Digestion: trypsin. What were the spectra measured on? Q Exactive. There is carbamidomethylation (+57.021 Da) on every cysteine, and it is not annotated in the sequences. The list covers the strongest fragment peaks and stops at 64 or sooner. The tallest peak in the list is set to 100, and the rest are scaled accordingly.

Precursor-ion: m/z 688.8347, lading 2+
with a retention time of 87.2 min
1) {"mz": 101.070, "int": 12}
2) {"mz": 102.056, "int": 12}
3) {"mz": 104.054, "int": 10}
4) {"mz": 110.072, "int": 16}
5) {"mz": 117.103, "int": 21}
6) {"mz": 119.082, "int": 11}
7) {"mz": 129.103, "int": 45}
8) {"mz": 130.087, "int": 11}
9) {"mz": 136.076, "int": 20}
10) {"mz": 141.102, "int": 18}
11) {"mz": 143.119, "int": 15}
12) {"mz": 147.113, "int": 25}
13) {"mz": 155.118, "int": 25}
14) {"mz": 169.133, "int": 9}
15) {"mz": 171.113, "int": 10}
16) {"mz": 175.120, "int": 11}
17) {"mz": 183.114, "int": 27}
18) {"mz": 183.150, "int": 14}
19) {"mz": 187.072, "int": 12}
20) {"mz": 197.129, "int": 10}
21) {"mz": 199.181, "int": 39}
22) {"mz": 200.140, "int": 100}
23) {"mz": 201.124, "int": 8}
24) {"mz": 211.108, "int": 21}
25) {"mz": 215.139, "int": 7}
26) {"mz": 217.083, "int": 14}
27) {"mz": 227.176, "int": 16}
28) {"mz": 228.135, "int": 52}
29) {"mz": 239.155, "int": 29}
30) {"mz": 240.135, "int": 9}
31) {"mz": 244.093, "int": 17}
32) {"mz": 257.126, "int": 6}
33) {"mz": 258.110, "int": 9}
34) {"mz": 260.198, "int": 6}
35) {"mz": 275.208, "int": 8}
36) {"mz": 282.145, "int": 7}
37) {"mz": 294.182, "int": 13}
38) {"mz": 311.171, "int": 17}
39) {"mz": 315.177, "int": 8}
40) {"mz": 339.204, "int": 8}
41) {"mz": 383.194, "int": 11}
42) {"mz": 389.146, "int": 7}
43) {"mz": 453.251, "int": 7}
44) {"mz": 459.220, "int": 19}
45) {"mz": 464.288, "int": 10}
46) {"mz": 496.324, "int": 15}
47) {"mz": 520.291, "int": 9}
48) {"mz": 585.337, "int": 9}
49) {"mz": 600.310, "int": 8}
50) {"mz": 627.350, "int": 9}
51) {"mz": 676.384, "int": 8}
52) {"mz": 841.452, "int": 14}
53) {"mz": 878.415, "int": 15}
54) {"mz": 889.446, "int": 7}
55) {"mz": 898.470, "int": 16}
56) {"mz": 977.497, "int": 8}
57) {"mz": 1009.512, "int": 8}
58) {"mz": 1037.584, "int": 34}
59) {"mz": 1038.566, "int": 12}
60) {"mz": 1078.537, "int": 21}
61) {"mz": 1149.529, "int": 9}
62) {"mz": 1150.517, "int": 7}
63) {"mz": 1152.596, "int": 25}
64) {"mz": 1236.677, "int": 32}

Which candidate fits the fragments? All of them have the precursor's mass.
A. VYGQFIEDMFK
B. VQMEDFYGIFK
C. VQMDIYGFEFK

Final answer: B, VQMEDFYGIFK. In terms of matched b and y ions, the counts are 2 for A, 7 for B and 4 for C.

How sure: 0.99
What each peak is: 147.113 is y1, 294.182 is y2, 464.288 is y4, 627.350 is y5, 889.446 is y7, 1149.529 is y9, 228.135 is b2, 129.103 is y1-H2O, 130.087 is y1-NH3, 211.108 is b2-NH3, 200.140 is a2, 101.070 is immonium Q, 102.056 is immonium E, 104.054 is immonium M, 136.076 is immonium Y